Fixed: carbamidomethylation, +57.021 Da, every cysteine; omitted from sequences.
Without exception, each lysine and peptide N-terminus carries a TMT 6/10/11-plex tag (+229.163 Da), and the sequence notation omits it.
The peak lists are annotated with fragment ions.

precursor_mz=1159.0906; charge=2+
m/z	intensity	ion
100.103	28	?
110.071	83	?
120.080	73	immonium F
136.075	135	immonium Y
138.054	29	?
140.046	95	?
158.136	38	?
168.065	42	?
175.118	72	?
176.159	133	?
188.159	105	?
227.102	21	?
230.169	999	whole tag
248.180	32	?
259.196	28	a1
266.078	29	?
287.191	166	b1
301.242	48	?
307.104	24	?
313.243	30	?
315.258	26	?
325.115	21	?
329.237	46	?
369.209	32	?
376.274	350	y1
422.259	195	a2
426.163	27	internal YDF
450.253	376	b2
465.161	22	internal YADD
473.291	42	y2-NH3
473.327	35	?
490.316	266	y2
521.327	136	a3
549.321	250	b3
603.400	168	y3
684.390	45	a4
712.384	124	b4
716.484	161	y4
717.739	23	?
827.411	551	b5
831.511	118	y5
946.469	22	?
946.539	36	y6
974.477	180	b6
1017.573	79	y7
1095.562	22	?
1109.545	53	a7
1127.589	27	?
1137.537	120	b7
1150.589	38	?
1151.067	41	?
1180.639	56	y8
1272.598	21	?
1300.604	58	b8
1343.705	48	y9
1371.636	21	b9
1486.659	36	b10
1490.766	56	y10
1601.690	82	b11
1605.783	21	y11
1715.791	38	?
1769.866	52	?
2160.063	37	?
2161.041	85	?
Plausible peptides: {"GYVYDFYYADDIINK": 0.99}
Mods: only the fixed ones
Matched intensity: 79%
Backbone bonds with an ion: 14 of 14
Species: Nematostella vectensis
Precursor neutral mass: 2316.167 Da

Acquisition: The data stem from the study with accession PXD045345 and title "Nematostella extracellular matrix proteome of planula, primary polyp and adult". The material is from Nematostella vectensis. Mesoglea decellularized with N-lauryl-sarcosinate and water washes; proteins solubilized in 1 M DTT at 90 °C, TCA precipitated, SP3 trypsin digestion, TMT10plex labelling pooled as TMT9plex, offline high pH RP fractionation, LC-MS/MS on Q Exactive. The sample: material: decellularized mesoglea (extracellular matrix). Enzyme used for proteolysis: trypsin. Recorded on Q Exactive.